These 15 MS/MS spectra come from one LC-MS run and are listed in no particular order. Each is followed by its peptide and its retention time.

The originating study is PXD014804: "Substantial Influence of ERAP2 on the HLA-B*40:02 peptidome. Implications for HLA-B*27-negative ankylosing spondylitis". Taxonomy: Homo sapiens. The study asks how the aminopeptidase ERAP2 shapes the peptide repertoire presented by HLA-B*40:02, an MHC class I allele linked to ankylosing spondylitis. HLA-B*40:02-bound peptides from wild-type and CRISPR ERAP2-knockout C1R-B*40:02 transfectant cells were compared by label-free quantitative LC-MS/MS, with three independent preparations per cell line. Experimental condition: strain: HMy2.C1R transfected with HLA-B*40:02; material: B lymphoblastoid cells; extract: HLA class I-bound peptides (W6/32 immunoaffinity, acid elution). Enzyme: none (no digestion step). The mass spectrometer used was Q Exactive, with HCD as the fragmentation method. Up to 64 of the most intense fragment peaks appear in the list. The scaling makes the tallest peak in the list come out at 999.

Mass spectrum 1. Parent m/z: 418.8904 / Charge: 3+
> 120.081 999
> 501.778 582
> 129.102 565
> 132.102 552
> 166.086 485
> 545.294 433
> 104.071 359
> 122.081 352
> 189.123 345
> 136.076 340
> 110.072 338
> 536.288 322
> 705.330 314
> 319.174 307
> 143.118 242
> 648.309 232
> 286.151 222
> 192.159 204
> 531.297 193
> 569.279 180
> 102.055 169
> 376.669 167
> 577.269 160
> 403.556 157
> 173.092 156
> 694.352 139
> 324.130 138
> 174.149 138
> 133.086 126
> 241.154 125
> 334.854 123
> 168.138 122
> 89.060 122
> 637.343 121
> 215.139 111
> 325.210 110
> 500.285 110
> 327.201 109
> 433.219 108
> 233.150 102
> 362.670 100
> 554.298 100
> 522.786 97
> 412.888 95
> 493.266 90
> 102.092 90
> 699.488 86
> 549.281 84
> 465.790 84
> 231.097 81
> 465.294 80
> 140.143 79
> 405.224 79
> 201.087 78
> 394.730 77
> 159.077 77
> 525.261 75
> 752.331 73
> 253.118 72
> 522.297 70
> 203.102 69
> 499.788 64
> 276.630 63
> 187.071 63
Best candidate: REFKARVDSF, very strong, 99%
Annotated peaks:
102.06	immonium E
120.08	immonium F
166.09	y1
253.12	y2
286.15	b2
394.73	b6++
405.22	a3
412.89	precursor-H2O+++
433.22	b3
493.27	b8-NH3++
501.78	b8++
536.29	b9-H2O++
545.29	b9++
694.35	y6
Eluted at 40.1 min

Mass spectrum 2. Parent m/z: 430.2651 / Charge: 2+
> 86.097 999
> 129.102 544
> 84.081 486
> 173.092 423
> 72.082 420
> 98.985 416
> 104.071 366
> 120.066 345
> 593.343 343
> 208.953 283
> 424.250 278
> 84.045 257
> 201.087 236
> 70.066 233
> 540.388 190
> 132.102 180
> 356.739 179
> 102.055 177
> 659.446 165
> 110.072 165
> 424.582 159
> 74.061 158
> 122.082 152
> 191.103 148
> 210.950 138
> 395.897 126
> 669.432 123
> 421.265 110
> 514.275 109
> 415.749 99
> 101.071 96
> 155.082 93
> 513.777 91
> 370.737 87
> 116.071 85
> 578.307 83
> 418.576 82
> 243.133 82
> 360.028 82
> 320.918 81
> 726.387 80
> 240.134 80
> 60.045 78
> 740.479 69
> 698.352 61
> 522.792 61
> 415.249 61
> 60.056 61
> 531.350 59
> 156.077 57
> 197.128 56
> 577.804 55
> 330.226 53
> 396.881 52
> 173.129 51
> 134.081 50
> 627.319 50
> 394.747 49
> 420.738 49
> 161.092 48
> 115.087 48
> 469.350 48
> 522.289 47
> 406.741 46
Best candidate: AEKKVLAT, very strong, 99%
Annotated peaks:
72.08	immonium V
74.06	immonium T
84.05	immonium E-H2O
84.08	immonium K-NH3
86.10	immonium L/I
102.06	y1-H2O
120.07	y1
173.09	a2
191.10	y2
201.09	b2
330.23	y6++
370.74	b7++
394.75	y7++
421.27	precursor-H2O++
469.35	int(KKVL)
531.35	y5
659.45	y6
669.43	b6
Eluted at 16.1 min

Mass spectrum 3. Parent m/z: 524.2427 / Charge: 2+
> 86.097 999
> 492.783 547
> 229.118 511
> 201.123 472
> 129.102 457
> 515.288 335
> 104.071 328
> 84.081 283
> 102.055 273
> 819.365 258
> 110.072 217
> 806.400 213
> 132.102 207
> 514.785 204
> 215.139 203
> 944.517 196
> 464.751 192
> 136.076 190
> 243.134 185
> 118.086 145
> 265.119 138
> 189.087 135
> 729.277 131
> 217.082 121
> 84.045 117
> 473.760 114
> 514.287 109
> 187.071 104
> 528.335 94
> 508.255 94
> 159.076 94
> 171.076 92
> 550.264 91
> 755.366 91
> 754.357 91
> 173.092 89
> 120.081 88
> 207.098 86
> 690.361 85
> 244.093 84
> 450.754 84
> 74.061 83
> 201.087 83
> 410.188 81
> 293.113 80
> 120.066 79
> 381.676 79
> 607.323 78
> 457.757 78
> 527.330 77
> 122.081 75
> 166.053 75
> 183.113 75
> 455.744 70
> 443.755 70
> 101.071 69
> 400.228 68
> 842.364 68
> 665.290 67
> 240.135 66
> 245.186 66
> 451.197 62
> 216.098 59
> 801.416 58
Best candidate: VEGPDVREM(+15.99), very strong, 99%
Annotated peaks:
84.05	immonium E-H2O
102.06	immonium E
166.05	y1
201.12	a2
229.12	b2
381.68	y6++
410.19	y7++
451.20	y3
550.26	y4
665.29	y5
755.37	y7-CH4SO
819.37	y7
Eluted at 29.8 min

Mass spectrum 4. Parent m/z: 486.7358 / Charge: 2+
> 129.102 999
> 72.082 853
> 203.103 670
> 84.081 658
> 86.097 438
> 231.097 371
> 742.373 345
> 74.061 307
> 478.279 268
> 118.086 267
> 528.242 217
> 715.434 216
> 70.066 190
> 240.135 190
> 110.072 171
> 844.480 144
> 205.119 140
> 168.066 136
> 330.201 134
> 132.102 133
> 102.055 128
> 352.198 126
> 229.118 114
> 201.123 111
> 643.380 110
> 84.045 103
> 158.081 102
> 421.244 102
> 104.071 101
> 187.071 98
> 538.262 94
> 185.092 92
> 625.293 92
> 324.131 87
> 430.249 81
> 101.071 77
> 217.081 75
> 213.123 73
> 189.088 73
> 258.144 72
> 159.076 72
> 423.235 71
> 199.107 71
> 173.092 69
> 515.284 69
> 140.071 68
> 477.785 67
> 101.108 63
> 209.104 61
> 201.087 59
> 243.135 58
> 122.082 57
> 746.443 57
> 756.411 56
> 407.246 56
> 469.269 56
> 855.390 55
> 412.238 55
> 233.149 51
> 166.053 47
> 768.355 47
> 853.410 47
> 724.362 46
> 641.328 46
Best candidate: TETIHADSV, very strong, 99%
Annotated peaks:
72.08	immonium V
74.06	a1
84.05	immonium E-H2O
86.10	immonium L/I
102.06	immonium E
110.07	immonium H
118.09	y1
203.10	a2
205.12	y2
231.10	b2
324.13	int(HAD)
352.20	int(TIH)
423.24	int(TIHA)
528.24	y5
641.33	y6
724.36	y7-H2O
742.37	y7
768.36	b7
853.41	y8-H2O
855.39	b8
Probable co-eluting peptide: KESGLKPTL, 2+, precursor 486.79. Ions: y1 132.10, y2 233.15, b2 258.14, y3 330.20, b5 515.28, b6 643.38, y7 715.43, y8 844.48
Eluted at 34.6 min

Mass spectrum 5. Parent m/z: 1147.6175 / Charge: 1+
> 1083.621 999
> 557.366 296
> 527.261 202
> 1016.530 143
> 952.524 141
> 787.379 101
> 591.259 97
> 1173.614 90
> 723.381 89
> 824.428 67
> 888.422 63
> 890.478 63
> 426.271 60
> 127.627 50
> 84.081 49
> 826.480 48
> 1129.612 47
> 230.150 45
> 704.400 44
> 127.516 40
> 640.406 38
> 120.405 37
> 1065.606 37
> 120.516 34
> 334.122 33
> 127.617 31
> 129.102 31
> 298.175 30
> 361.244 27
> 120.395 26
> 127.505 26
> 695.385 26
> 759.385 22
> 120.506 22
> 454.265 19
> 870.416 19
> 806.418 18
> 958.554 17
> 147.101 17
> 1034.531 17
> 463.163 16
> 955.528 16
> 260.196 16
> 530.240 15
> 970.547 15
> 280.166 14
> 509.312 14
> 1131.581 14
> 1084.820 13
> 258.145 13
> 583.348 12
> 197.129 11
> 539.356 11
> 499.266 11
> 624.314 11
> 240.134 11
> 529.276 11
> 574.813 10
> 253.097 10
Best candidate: KEWM(+15.99)PVTKL, very strong, 99%
Annotated peaks:
84.08	immonium K-NH3
230.15	a2
258.15	b2
260.20	y2
280.17	int(PVT-H2O)
298.18	int(PVT)
361.24	y3
426.27	int(PVTK)
463.16	int(EWM(+15.99))
527.26	b4-CH4SO
530.24	int(WM(+15.99)PV)
539.36	y5-H2O
557.37	y5
591.26	b4
624.31	b5-CH4SO
640.41	y6-CH4SO
704.40	y6
723.38	b6-CH4SO
759.39	a6
787.38	b6
824.43	b7-CH4SO
826.48	y7-CH4SO
870.42	b7-H2O
888.42	b7
890.48	y7
952.52	b8-CH4SO
955.53	y8-CH4SO
1016.53	b8
1083.62	precursor-CH4SO
1129.61	precursor-H2O
Eluted at 51.9 min

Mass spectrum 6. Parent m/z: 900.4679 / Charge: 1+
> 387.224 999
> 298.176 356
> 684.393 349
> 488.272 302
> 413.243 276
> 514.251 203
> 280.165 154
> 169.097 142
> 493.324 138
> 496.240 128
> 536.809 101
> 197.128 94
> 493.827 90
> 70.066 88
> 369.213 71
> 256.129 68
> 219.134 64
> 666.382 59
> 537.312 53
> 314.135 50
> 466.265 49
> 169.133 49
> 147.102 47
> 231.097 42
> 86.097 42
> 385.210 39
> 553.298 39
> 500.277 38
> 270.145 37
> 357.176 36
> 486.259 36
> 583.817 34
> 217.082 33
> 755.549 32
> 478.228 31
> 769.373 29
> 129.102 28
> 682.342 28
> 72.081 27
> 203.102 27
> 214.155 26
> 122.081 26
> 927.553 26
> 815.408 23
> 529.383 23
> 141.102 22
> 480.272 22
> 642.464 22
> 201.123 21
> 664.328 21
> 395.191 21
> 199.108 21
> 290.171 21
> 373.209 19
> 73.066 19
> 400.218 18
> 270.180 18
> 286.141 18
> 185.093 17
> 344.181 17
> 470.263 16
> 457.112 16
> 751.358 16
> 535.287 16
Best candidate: SEPVTPASL, very strong, 99%
Annotated peaks:
70.07	immonium P
72.08	immonium V
86.10	immonium L/I
141.10	int(PA-CO)
169.10	int(PA)
169.13	int(PV-CO)
197.13	int(PV)
199.11	int(TP)
201.12	y2-H2O
217.08	b2
219.13	y2
256.13	int(PAS)
270.15	int(TPA)
280.17	int(PVT-H2O)
286.14	a3
290.17	y3
298.18	int(PVT)
314.14	b3
357.18	int(TPAS)
369.21	y4-H2O
387.22	y4
395.19	b4-H2O
466.27	int(PVTPA)
470.26	y5-H2O
486.26	a5
488.27	y5
496.24	b5-H2O
514.25	b5
553.30	int(PVTPAS)
664.33	b7-H2O
666.38	y7-H2O
682.34	b7
684.39	y7
751.36	b8-H2O
769.37	b8
Eluted at 57.9 min

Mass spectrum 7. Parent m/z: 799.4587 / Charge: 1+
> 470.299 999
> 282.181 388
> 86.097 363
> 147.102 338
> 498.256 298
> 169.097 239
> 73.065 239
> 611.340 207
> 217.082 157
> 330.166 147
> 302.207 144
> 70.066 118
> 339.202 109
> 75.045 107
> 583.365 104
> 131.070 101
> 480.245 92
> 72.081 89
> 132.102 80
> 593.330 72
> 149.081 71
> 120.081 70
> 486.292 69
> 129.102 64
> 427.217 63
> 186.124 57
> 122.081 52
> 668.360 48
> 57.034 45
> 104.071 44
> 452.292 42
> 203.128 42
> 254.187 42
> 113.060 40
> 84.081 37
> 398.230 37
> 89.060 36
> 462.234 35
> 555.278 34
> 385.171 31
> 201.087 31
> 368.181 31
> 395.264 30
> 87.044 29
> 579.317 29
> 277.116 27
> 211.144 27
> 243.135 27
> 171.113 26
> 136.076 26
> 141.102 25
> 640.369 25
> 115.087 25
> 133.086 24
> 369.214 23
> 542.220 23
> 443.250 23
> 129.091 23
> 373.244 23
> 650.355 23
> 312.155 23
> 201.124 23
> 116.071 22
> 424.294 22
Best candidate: SELPALGI, very strong, 99%
Annotated peaks:
70.07	immonium P
86.10	immonium L/I
132.10	y1
141.10	int(PA-CO)
169.10	int(PA)
171.11	y2-H2O
211.14	int(LP)
217.08	b2
243.14	int(EL)
282.18	int(LPA)
302.21	y3
330.17	b3
339.20	int(PALG)
373.24	y4
395.26	int(LPAL)
427.22	b4
470.30	y5
480.25	b5-H2O
498.26	b5
593.33	b6-H2O
611.34	b6
640.37	a7
650.36	b7-H2O
668.36	b7
Eluted at 86.8 min

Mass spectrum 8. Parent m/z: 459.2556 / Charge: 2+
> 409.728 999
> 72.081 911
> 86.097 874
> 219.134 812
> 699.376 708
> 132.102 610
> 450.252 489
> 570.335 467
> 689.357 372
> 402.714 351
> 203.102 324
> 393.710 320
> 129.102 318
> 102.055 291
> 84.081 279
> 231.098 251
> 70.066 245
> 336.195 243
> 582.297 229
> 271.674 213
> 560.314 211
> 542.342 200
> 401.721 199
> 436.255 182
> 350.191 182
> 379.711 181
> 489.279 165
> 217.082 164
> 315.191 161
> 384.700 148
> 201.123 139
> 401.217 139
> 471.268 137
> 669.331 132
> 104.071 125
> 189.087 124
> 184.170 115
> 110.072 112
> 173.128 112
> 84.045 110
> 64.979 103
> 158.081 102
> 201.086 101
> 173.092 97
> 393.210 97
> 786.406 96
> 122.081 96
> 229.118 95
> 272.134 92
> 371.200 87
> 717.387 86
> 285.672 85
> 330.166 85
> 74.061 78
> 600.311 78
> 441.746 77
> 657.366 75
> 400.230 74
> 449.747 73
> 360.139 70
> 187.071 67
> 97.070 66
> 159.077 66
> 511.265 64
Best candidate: RDKAVESL, very strong, 99%
Annotated peaks:
72.08	immonium V
84.05	immonium E-H2O
84.08	immonium K-NH3
86.10	immonium L/I
102.06	immonium E
132.10	y1
189.09	int(ES-CO)
201.12	y2-H2O
217.08	int(ES)
219.13	y2
229.12	int(VE)
272.13	b2
285.67	b5++
330.17	y3-H2O
350.19	b6++
384.70	b7-H2O++
393.71	b7++
400.23	b3
450.25	precursor-H2O++
471.27	b4
542.34	a5
570.34	b5
699.38	b6
786.41	b7
Probable co-eluting peptide: TEEAGGRSL, 2+, precursor 460.23. Ions: b2 231.10, b3 360.14, y5 489.28, y6 560.31, y7 689.36
Eluted at 26.5 min

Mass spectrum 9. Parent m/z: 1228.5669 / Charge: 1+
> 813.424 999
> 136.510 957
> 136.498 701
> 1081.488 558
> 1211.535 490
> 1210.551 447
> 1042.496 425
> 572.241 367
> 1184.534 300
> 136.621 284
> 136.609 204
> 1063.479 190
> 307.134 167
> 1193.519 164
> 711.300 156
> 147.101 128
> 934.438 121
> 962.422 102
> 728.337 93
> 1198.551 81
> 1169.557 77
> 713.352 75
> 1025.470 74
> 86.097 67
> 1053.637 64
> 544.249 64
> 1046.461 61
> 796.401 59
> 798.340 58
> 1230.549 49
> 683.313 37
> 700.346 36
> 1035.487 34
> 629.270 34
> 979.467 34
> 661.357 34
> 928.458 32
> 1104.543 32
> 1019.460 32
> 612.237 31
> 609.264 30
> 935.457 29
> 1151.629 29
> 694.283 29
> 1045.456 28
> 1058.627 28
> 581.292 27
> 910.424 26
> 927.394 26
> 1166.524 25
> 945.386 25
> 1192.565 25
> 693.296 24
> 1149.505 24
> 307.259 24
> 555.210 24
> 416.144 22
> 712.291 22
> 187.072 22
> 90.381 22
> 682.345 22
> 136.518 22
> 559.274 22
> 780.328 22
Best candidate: GENDRGVSFTF, strong, 90%
Annotated peaks:
187.07	b2
416.14	b4
544.25	a5
555.21	b5-NH3
572.24	b5
612.24	b6-NH3
629.27	b6
711.30	b7-NH3
728.34	b7
796.40	y7-NH3
798.34	b8-NH3
813.42	y7
910.42	y8-H2O
928.46	y8
934.44	a9
962.42	b9
1025.47	y9-NH3
1035.49	a10
1042.50	y9
1045.46	b10-H2O
1046.46	b10-NH3
1063.48	b10
1210.55	precursor-H2O
1211.54	precursor-NH3
Eluted at 74.0 min

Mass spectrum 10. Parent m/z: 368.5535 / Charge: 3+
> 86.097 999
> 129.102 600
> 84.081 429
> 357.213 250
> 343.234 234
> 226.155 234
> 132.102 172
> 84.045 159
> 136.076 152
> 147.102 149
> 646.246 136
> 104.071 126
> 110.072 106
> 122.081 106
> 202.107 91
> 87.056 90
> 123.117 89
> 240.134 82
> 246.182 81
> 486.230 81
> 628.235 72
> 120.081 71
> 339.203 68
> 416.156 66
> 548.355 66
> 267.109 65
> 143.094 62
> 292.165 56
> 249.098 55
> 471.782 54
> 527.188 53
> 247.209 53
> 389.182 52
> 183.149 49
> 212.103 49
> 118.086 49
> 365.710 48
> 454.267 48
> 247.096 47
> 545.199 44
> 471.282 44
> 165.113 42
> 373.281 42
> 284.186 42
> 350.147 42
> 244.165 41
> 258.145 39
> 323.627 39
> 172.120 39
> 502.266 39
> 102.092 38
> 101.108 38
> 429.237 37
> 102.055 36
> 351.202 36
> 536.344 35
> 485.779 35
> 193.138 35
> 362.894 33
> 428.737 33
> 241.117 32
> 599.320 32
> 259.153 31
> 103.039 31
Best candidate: KEVPNYKLI, very strong, 99%
Annotated peaks:
84.05	immonium E-H2O
84.08	immonium K-NH3
86.10	immonium L/I
87.06	immonium N
101.11	a1
102.06	immonium E
132.10	y1
136.08	immonium Y
240.13	b2-H2O
241.12	b2-NH3
258.15	b2
339.20	b3-H2O
357.21	b3
365.71	y6-NH3++
373.28	y3
454.27	b4
536.34	y4
Eluted at 51.5 min

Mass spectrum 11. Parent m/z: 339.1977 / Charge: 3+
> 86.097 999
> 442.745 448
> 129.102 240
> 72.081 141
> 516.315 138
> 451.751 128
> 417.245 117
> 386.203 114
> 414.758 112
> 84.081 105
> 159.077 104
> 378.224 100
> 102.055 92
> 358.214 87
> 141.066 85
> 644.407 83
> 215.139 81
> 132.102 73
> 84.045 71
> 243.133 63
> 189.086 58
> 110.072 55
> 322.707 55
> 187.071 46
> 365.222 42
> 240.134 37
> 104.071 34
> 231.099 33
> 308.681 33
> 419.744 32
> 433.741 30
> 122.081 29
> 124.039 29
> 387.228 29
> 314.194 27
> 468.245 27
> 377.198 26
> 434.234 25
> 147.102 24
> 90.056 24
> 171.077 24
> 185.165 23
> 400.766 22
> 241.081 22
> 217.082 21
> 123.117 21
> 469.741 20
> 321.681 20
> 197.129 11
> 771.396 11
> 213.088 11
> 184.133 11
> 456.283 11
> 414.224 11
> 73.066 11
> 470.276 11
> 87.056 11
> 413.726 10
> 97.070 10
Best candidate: LEEKVREL, strong, 95%
Annotated peaks:
72.08	immonium V
84.05	immonium E-H2O
84.08	immonium K-NH3
86.10	immonium L/I
102.06	immonium E
132.10	y1
215.14	a2
243.13	b2
314.19	y5-NH3++
322.71	y5++
378.22	b6++
387.23	y6++
417.25	y3
433.74	b7-H2O++
434.23	b7-NH3++
442.75	b7++
451.75	y7++
516.32	y4
644.41	y5
Eluted at 37.4 min

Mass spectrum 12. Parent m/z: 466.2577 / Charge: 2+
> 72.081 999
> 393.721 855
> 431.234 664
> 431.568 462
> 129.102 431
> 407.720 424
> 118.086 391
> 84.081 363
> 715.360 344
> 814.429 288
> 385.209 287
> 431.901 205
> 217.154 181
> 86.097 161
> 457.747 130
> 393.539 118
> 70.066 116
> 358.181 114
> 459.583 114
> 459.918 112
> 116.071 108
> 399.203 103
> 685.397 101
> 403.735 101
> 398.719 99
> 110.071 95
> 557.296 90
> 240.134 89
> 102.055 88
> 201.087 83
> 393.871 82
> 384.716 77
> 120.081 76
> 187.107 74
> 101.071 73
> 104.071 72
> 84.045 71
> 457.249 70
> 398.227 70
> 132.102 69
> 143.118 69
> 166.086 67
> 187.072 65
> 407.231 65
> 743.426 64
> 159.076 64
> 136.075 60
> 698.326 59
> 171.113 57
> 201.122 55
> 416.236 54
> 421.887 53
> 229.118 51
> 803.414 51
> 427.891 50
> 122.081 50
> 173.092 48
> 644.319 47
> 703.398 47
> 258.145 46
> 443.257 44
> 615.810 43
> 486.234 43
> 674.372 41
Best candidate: KEKEEAVV, very strong, 98%
Annotated peaks:
72.08	immonium V
84.05	immonium E-H2O
84.08	immonium K-NH3
102.06	immonium E
118.09	y1
217.15	y2
240.13	b2-H2O
258.15	b2
358.18	b6++
398.72	b7-H2O++
399.20	b7-NH3++
407.72	b7++
457.25	precursor-H2O++
457.75	precursor-NH3++
644.32	b5
674.37	y6
715.36	b6
803.41	y7
814.43	b7
Eluted at 19.2 min

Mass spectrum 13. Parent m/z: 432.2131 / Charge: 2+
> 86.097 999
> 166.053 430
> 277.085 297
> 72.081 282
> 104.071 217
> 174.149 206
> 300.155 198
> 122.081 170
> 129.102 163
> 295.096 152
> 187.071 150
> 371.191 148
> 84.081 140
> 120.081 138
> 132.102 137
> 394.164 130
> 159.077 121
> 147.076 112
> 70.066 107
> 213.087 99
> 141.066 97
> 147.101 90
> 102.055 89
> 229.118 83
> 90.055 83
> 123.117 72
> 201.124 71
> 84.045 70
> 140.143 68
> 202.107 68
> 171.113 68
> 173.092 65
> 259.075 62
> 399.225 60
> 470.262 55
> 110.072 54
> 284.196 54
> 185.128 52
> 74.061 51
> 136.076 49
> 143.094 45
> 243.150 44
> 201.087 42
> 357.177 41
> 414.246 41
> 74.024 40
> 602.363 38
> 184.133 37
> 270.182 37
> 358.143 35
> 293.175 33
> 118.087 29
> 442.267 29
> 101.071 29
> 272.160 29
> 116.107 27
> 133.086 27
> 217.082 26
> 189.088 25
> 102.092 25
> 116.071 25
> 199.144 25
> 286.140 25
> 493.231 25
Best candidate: ADIAVVEM(+15.99), very strong, 99%
Annotated peaks:
72.08	immonium V
84.05	immonium E-H2O
86.10	immonium L/I
102.06	immonium E
159.08	a2
166.05	y1
171.11	int(AV)
185.13	int(IA)
187.07	b2
199.14	int(VV)
201.12	int(DI-CO)
229.12	int(DI)
270.18	int(AVV)
272.16	a3
277.09	y2-H2O
284.20	int(IAV)
295.10	y2
300.16	b3
371.19	b4
394.16	y3
399.23	int(DIAV)
442.27	a5
470.26	b5
493.23	y4
Eluted at 49.8 min

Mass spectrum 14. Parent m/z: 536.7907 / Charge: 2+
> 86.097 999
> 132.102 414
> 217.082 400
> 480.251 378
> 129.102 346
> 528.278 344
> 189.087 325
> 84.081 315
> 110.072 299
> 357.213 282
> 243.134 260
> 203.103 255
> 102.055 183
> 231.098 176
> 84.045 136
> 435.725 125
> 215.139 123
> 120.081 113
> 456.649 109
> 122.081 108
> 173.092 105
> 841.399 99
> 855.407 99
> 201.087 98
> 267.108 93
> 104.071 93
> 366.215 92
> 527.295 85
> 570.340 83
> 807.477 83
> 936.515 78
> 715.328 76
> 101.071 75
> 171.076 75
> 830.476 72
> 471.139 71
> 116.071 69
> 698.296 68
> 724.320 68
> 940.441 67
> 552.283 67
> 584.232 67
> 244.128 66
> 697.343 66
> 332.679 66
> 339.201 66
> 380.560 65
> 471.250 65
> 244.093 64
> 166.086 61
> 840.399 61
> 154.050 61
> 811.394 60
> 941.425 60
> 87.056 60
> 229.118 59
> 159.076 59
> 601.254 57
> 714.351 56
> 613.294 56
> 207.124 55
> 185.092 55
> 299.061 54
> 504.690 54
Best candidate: RDEEALRAL, strong, 90%
Annotated peaks:
84.05	immonium E-H2O
86.10	immonium L/I
102.06	immonium E
132.10	y1
435.73	b7++
471.25	b8++
528.28	precursor-NH3++
584.23	b5-NH3
601.25	b5
714.35	b6
Probable co-eluting peptide: KDIPNENEL, 2+, precursor 536.27. Ions: b2 244.13, b3 357.21, y6 715.33, b7 811.39, b8 940.44
Eluted at 44.1 min

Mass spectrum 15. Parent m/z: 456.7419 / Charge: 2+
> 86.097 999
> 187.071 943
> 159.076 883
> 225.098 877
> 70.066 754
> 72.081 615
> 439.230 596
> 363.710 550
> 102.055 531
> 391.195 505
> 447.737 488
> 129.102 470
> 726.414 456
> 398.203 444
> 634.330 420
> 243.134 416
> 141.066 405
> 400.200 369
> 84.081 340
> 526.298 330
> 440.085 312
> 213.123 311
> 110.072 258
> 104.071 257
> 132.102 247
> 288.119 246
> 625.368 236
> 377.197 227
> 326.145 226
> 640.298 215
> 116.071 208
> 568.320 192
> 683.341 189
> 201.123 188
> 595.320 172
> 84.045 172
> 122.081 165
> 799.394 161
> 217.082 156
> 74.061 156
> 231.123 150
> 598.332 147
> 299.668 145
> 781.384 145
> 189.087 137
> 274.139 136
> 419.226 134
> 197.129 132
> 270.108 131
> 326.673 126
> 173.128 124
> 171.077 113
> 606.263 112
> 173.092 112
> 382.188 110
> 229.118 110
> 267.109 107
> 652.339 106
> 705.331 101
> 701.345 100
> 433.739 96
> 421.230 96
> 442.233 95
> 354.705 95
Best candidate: GETVKHEI, very strong, 99%
Annotated peaks:
72.08	immonium V
74.06	immonium T
84.05	immonium E-H2O
84.08	immonium K-NH3
86.10	immonium L/I
102.06	immonium E
110.07	immonium H
132.10	y1
159.08	a2
173.13	int(TV-CO)
187.07	b2
201.12	int(TV)
243.13	y2-H2O
267.11	int(HE)
270.11	b3-H2O
288.12	b3
326.67	b6++
354.71	y6-H2O++
363.71	y6++
382.19	b7-H2O++
391.20	b7++
398.20	y3
419.23	y7-H2O++
447.74	precursor-H2O++
526.30	y4
625.37	y5
634.33	b6-H2O
652.34	b6
726.41	y6
781.38	b7
Eluted at 22.0 min